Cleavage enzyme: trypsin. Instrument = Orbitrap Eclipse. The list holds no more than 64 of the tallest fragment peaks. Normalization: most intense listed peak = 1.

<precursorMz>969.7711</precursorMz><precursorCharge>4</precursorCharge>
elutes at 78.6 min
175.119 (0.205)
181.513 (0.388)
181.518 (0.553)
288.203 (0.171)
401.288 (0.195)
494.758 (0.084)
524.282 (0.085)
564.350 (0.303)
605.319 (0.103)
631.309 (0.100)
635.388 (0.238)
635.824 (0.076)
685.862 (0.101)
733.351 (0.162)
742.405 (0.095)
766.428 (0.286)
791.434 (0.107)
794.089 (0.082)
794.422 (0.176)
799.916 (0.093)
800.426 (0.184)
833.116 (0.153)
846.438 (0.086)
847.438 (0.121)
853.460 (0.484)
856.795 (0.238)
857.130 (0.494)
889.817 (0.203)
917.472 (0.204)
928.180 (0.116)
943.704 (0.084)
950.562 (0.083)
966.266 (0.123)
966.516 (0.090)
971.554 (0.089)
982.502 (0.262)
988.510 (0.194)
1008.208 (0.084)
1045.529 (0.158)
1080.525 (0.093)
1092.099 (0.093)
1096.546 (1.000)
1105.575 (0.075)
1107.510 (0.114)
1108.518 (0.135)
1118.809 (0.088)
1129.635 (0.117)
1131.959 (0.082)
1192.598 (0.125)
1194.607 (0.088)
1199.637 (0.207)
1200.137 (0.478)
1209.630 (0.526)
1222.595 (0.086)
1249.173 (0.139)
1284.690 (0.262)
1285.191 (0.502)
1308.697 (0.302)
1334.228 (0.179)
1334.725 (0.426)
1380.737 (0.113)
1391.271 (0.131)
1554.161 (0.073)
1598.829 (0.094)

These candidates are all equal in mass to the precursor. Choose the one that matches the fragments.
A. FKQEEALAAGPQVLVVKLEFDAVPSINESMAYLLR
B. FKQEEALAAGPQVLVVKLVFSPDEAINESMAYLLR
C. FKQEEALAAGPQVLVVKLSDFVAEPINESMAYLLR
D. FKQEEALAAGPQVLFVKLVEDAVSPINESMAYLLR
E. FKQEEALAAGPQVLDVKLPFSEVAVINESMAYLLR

Which one? E, FKQEEALAAGPQVLDVKLPFSEVAVINESMAYLLR.

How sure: 99%
Assigned peaks: 175.119 -> y1, 288.203 -> y2, 401.288 -> y3, 494.758 -> b9 2+, 564.350 -> y4, 605.319 -> y10 2+, 631.309 -> internal PFSEVA, 635.388 -> y5, 635.824 -> b12 2+, 733.351 -> b6, 766.428 -> y6, 833.116 -> b23 3+, 846.438 -> b7, 853.460 -> y7, 856.795 -> b24 3+, 857.130 -> b24 3+ M+1, 889.817 -> b25 3+, 917.472 -> b8, 982.502 -> y8, 988.510 -> b9, 1045.529 -> b10, 1096.546 -> y9, 1192.598 -> y10-NH3, 1199.637 -> b22 2+, 1200.137 -> b22 2+ M+1, 1209.630 -> y10, 1249.173 -> b23 2+, 1284.690 -> b24 2+, 1285.191 -> b24 2+ M+1, 1308.697 -> y11, 1334.228 -> b25 2+, 1334.725 -> b25 2+ M+1